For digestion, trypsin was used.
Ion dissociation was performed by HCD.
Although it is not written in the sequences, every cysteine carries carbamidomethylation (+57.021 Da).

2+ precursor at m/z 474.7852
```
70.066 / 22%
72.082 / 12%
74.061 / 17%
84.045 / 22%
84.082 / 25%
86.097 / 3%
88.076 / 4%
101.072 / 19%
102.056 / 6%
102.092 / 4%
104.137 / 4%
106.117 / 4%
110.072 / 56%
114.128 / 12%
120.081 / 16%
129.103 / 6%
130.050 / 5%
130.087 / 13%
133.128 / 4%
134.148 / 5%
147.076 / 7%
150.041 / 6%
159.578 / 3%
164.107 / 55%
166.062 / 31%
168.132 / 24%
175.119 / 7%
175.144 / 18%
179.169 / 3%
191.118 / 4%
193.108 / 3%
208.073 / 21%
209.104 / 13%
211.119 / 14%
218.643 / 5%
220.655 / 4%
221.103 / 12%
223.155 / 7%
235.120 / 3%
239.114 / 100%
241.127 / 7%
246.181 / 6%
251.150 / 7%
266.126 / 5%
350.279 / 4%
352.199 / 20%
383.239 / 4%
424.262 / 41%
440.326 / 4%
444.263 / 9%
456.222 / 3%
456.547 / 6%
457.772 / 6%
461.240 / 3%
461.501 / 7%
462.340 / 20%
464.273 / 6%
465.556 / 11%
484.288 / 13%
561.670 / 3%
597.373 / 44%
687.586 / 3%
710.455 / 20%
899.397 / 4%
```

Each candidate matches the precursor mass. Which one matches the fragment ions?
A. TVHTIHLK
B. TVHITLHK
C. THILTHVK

C = THILTHVK.

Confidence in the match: firm
Identified fragments: {"72.082": "Imm-V", "74.061": "a1", "84.082": "Imm-K-17", "86.097": "Imm-L/I", "110.072": "Imm-H", "129.103": "y1-18", "130.087": "y1-17", "211.119": "a2", "221.103": "b2-18", "223.155": "int(HI-28)", "239.114": "b2", "246.181": "y2", "251.150": "int(HI)", "352.199": "b3", "383.239": "y3", "424.262": "y7^2+", "484.288": "y4", "597.373": "y5", "710.455": "y6"}